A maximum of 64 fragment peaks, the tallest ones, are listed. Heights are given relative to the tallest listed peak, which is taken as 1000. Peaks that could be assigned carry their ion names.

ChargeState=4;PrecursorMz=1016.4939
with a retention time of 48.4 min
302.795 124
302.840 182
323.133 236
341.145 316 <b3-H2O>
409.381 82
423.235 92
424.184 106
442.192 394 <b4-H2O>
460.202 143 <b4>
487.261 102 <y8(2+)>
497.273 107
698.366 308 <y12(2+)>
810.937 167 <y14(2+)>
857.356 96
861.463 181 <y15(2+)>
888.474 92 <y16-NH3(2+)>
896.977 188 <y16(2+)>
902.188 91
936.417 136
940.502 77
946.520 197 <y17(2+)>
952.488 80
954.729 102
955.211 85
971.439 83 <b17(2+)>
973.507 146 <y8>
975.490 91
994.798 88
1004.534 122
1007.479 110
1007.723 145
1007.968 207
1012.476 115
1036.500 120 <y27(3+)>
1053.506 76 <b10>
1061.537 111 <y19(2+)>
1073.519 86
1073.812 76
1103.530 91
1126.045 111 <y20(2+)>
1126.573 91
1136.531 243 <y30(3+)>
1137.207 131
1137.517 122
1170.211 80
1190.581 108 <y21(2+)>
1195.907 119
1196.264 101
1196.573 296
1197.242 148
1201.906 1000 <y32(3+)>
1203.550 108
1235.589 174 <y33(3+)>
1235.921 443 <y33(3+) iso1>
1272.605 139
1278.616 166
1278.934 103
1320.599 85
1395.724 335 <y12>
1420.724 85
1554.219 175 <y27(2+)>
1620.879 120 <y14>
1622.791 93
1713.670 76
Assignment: ETQTPVTAQPKEDEEEEDDVATPKPPVEPEEEKTLK
Confidence: probable, 90%
Modified residues: none | Formula: C173H276N42O70 | Calculated mass: 4061.9328 Da | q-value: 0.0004 | From protein: Cytoplasmic dynein 1 intermediate chain 2 (Dync1i2, O88487) | Position in protein: 133-168 | Protein's organism: Mus musculus | Order not shown by the fragments: E1-Q3, P5-V6, T7-Q9, K11-E15, P23-K24, P25-E28, P29-K36

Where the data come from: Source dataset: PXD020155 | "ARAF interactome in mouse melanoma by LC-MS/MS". The sample under study is from Mus musculus. Experimental condition: strain: NRAS-mutated mouse melanoma cells; material: cultured melanoma cells; medium: HAM F-12 with 10% fetal bovine serum; extract: anti-ARAF immunoprecipitation, on-bead tryptic digest. The protease here was trypsin. Data were collected with HCD fragmentation on Q Exactive HF-X.